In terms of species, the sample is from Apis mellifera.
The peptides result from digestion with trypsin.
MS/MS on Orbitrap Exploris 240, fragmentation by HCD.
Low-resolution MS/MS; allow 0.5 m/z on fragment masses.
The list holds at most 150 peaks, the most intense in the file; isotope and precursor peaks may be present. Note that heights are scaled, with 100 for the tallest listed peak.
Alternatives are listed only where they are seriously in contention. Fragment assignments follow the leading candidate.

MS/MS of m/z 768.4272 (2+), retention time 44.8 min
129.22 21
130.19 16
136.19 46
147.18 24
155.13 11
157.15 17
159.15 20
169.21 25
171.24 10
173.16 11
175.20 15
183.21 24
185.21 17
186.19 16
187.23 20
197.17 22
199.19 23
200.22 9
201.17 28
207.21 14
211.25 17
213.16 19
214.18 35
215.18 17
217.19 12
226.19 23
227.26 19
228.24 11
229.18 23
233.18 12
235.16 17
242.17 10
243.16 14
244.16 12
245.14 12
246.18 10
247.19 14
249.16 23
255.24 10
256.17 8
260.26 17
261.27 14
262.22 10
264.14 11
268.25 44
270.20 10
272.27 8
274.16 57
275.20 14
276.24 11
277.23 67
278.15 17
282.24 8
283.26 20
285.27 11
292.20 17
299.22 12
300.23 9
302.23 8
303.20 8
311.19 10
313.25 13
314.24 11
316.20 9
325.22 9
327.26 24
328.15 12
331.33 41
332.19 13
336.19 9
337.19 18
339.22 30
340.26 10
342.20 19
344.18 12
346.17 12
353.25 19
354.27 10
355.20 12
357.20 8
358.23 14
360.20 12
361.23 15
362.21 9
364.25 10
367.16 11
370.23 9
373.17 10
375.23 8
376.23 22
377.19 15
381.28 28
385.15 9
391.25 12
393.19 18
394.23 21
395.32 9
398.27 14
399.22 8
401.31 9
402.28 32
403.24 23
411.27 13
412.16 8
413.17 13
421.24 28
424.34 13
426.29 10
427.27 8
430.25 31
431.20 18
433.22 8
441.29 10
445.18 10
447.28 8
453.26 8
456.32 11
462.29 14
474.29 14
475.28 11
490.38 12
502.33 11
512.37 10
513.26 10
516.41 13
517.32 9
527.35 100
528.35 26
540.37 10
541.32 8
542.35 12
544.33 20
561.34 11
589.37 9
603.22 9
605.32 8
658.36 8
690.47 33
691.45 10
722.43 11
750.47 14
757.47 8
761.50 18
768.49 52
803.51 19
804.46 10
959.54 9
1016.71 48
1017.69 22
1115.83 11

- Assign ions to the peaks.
  136.19 -> Imm-Y, 147.18 -> y1+, 260.26 -> y2+, 264.14 -> a3+, 274.16 -> b3-H2O+, 292.20 -> b3+, 313.25 -> y3-H2O+, 331.33 -> y3+, 393.19 -> a4+, 402.28 -> y7++, 421.24 -> b4+, 430.25 -> y4+, 502.33 -> b5-H2O+, 527.35 -> y5+, 528.35 -> y5+ isotope, 690.47 -> y6+, 691.45 -> y6+ isotope, 803.51 -> y7+, 804.46 -> y7+ isotope, 1016.71 -> y10+, 1017.69 -> y10+ isotope, 1115.83 -> y11+

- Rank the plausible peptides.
  GSFEVGGVIYPVAIK [99%]